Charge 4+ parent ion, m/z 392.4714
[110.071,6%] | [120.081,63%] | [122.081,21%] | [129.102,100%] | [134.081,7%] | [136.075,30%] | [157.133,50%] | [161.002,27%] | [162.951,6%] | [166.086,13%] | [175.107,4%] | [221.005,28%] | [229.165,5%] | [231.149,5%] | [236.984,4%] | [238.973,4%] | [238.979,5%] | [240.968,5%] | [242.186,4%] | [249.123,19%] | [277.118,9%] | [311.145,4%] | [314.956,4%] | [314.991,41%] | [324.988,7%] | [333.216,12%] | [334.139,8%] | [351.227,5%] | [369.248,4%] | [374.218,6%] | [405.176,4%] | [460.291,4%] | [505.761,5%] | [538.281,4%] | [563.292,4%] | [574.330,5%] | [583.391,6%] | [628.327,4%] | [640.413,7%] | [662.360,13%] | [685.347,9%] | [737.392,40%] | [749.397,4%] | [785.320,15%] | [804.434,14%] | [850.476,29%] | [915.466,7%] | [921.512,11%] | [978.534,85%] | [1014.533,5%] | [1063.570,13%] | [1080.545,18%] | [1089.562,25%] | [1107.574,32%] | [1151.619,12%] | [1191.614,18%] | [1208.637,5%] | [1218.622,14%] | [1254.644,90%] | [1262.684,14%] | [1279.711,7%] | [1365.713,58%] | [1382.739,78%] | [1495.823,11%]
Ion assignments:
mz,ion
175.107,y2
574.330,y5
737.392,y6
850.476,y7
921.512,y8
978.534,y9
1107.574,y10
1254.644,y11
1382.739,y12
1495.823,y13
460.291,b4
1089.562,y10-H2O
1365.713,y12-NH3
157.133,a2
242.186,IK internal
249.123,FE-CO internal
277.118,FE internal
334.139,FEG internal
405.176,FEGA internal
563.292,YRKD internal
120.081,imm(F)
136.075,imm(Y)
Best match: AIKFEGAIYRKDVG (confidence 0.99)
Molecular formula: C72H115N19O20
Calculated monoisotopic mass: 1565.8566 Da
Explained intensity: 56%
From protein: Trifunctional purine biosynthetic protein adenosine-3 (GART, P22102)
Location: 409-422
Precursor neutral mass: 1565.856 Da
Residues the ladder does not order: R10-D12, V13-G14

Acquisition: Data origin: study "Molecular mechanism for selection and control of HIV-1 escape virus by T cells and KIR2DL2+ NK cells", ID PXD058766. The study covers Homo sapiens and Human immunodeficiency virus 1. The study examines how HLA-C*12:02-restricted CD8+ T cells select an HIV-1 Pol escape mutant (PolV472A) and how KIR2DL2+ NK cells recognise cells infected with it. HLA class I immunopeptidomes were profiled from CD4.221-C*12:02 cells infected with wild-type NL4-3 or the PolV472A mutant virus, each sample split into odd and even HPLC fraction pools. HLA class I-peptide complexes immunoprecipitated with W6/32 from infected cells, acid-eluted, RP-HPLC pre-fractionated into odd/even pools; nanoLC C18 60 min gradient, Q Exactive HF-X DDA, HCD. Conditions of this sample: strain: CD4.221-C*12:02; material: B lymphoblastoid cells; treatment: HIV-1 NL4-3 infection; genotype: virus wild type; time: 3 days post infection; extract: HLA class I peptides (W6/32 immunoprecipitation); fraction: odd fraction pool. Protease digestion: not performed.